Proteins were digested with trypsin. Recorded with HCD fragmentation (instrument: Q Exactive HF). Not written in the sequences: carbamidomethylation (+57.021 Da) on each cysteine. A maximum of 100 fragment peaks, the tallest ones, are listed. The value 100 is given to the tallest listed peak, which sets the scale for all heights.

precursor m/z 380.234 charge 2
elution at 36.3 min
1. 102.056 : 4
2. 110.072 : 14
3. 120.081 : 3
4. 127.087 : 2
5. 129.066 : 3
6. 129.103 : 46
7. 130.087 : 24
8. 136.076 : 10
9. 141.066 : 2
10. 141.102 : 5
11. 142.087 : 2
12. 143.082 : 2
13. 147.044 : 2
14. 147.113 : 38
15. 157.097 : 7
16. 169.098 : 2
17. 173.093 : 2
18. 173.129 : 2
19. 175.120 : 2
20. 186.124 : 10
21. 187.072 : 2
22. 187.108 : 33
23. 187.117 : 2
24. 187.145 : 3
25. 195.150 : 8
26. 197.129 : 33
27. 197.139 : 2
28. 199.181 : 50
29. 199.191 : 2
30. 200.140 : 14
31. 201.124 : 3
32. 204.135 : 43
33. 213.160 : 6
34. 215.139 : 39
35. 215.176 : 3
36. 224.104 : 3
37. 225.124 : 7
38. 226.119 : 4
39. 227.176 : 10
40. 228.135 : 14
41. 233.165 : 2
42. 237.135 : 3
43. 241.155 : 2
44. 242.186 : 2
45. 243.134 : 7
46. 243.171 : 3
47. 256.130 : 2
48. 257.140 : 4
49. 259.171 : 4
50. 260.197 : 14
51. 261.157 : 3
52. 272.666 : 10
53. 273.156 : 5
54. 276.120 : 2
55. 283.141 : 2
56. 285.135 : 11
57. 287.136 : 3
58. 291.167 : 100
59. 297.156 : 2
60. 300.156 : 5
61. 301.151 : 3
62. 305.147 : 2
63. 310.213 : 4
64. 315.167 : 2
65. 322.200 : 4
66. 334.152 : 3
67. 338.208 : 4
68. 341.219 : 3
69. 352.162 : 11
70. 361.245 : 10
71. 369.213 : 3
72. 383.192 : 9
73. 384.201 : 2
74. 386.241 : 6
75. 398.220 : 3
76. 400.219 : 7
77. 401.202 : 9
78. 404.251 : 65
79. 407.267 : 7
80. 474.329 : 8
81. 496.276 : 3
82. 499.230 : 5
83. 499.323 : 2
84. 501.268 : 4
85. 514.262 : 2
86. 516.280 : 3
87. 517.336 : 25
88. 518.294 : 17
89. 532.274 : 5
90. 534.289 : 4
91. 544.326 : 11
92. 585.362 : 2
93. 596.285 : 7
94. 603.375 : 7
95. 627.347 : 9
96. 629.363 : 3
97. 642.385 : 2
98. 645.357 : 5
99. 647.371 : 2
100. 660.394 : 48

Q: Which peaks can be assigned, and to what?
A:
102.06	a1
129.10	y1-H2O
130.09	y1-NH3
147.11	y1
173.13	int. LS-CO
186.12	y2-H2O
187.11	y2-NH3
199.18	int. LI-CO
201.12	int. LS
204.14	y2
215.14	a2
225.12	b2-H2O
227.18	int. LI
243.13	b2
259.17	y5 2+
273.16	y3-H2O
291.17	y3
338.21	b3-H2O
386.24	y4-H2O
404.25	y4
499.32	y5-H2O
517.34	y5

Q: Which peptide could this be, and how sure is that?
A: ELILSGK, 98%

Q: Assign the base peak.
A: Ion y3 is the peak at m/z 291.167: the last 3 residues (SGK), charge 1+.